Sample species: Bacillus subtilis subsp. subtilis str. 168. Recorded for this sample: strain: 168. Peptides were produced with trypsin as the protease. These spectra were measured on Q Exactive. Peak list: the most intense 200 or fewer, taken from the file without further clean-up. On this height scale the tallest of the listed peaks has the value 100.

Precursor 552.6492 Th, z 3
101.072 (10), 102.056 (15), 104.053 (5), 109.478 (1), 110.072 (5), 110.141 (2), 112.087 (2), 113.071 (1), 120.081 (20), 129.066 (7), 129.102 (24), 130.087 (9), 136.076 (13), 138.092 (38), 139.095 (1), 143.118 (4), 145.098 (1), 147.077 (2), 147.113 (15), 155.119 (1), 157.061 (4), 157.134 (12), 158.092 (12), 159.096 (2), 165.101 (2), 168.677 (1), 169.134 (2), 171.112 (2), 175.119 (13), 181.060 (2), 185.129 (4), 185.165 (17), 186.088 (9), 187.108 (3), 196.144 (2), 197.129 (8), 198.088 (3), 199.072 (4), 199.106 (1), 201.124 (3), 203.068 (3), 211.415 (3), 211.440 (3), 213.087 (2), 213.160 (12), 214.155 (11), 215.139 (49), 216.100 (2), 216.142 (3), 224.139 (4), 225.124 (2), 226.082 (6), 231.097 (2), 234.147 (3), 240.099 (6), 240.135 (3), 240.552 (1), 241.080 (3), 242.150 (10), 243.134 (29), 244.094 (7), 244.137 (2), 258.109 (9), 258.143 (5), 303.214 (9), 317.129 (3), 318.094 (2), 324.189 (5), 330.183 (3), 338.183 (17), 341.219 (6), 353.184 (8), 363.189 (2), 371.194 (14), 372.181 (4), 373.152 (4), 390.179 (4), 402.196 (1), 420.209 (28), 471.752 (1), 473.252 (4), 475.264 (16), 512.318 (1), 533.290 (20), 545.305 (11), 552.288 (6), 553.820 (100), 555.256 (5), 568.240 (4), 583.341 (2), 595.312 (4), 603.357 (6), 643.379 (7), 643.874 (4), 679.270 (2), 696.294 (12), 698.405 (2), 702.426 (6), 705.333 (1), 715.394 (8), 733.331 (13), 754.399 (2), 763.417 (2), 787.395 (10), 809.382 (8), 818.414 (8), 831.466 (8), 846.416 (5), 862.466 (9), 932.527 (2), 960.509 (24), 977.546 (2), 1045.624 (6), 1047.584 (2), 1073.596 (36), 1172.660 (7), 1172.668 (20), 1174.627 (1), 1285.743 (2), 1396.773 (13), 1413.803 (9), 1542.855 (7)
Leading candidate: IEQLVLEEVKGDRK
Posterior probability: 99%
Formula: C72H126N20O24
Calculated monoisotopic mass: 1654.9254 Da
Error: +0.2 ppm
Intensity explained: 35%
Cleavages seen: 12 of 13
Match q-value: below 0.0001
Protein match: Ferredoxin--NADP reductase 2 (yumC, O05268)
Position in protein: 221-234
Organism: Bacillus subtilis
Precursor neutral mass: 1654.926 Da
Explained peaks:
101.072: immonium Q
102.056: immonium E
112.087: immonium R-NH3
129.102: y1-H2O
130.087: y1-NH3
147.113: y1
215.139: a2
216.142: a2 13C
225.124: b2-H2O
243.134: b2
244.137: b2 13C
303.214: y2
341.219: internal-QLV
353.184: b3-H2O
371.194: b3
471.752: y8-H2O++
475.264: y4
583.341: b5
603.357: y5
643.379: y11++
698.405: y12-H2O++
702.426: y6
763.417: y13-NH3++
831.466: y7
960.509: y8
1073.596: y9
1172.660: y10
1285.743: y11
1396.773: y12-NH3
1413.803: y12
1542.855: y13